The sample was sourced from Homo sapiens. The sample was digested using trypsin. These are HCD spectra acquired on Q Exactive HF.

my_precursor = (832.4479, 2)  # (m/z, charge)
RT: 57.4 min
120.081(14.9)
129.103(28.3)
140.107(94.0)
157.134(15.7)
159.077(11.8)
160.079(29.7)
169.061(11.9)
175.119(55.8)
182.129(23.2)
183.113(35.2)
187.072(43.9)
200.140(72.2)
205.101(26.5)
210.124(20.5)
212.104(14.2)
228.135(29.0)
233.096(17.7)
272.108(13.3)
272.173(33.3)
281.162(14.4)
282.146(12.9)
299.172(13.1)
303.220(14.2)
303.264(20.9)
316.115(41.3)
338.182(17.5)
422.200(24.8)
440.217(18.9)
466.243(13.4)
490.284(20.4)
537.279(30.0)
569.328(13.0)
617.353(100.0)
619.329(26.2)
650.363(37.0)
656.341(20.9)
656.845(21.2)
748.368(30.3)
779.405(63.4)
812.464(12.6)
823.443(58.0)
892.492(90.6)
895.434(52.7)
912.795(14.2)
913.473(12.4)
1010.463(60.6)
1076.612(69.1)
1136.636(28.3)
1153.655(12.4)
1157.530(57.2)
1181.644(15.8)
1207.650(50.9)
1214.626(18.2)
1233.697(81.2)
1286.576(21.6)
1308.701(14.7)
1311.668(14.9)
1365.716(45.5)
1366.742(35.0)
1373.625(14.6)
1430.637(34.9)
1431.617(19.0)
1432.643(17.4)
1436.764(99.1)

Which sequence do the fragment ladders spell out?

Precursor: m/z 832.4479; charge: 2+; neutral mass: 1662.881 Da.

Reading from the C-terminal end, the y series starts at water plus a proton (19.018):
y1 175.119: +156.101 = R
y2 338.182: +163.063 = Y
y3 466.243: +128.061 = Q
y4 537.279: +71.036 = A
y5 650.363: +113.084 = L/I
y6 779.405: +129.042 = E
y7 892.492: +113.087 = L/I
y(n) 1076.612: +184.120 = a gap, perhaps A + L/I
y(n) 1207.650: +131.038 = M
y(n) 1308.701: +101.051 = T
y(n) 1365.716: +57.015 = G
y(n) 1436.764: +71.048 = A
Beyond the last y ion, up to the whole peptide (MH+): 227.12 = a gap, perhaps A + R, or L/I + N, or Q + V

The b-ion series, read from the N-terminus, with a start of 1.007 (one proton):
b2 228.135: +227.128 = a gap, perhaps A + R, or L/I + N, or Q + V
b3 299.172: +71.037 = A

Together the steps give [227.128]AGTM[184.120]LELAQYR, with each open stretch written as its mass. Mass does not tell L from I, so L stands for either.

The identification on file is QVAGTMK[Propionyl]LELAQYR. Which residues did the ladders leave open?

- QV: calculated 227.127, observed 227.128
- K[Propionyl]: calculated 184.121, observed 184.120
The peptide's calculated mass is 1662.876 Da.

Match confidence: very likely, 90%
Explained peaks: 159.077 int(GT), 175.119 y1, 200.140 a2, 205.101 int(TM-CO), 210.124 b2-H2O, 228.135 b2, 233.096 int(TM), 281.162 b3-H2O, 282.146 b3-NH3, 299.172 b3, 338.182 y2, 440.217 b5-NH3, 466.243 y3, 537.279 y4, 650.363 y5, 779.405 y6, 823.443 prec-H2O(2+), 892.492 y7, 1076.612 y8, 1207.650 y9, 1308.701 y10, 1365.716 y11, 1436.764 y12